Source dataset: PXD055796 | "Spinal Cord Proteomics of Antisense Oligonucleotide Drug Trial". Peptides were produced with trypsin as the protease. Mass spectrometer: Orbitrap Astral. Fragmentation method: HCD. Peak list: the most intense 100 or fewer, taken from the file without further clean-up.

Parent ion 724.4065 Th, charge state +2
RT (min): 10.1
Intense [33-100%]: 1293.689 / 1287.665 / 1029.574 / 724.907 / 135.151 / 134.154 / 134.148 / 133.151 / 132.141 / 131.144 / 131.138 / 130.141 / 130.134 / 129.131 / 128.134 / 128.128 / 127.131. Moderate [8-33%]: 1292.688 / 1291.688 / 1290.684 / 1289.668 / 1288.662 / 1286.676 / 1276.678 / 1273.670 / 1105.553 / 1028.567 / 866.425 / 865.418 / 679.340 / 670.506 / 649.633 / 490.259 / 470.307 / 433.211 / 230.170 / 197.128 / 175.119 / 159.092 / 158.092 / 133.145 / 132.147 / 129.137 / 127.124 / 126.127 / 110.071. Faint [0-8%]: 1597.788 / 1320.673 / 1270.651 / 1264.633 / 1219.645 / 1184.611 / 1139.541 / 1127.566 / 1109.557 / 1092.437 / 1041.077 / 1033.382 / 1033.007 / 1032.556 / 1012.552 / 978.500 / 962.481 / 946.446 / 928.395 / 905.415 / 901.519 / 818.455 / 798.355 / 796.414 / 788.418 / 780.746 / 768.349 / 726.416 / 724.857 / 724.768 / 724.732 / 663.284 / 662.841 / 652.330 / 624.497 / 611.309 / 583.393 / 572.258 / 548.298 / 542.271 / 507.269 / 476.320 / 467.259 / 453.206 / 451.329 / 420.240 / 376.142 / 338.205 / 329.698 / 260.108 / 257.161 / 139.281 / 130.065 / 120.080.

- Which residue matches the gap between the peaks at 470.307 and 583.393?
  Observed difference: 113.086. Matching residue: leucine or isoleucine (L/I). Residue mass: 113.084.

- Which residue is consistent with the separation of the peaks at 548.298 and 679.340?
  gap=131.042; residue=methionine (M); residue mass=131.040

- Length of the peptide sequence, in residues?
  9 residues long.

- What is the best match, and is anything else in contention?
  [TMTpro]-DQMWLPVVR (99%)

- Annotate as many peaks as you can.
    132.141 reporter
  134.154 reporter
  133.151 reporter
  128.134 reporter
  129.131 reporter
  128.128 reporter
  131.144 reporter
  130.141 reporter
  131.138 reporter
  130.134 reporter
  135.151 reporter
  134.148 reporter
  127.131 reporter
  126.127 reporter
  129.137 reporter
  159.092 immonium W
  175.119 y1
  470.307 y4
  133.145 reporter
  865.418 b4
  679.340 b3
  127.124 reporter
  1028.567 y8
  132.147 reporter
  866.425 b4 iso1
  158.092 y1-NH3
  420.240 b1
  978.500 b5
  548.298 b2
  257.161 y2-NH3
  583.393 y5

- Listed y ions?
  y1, y4, y5 and y8.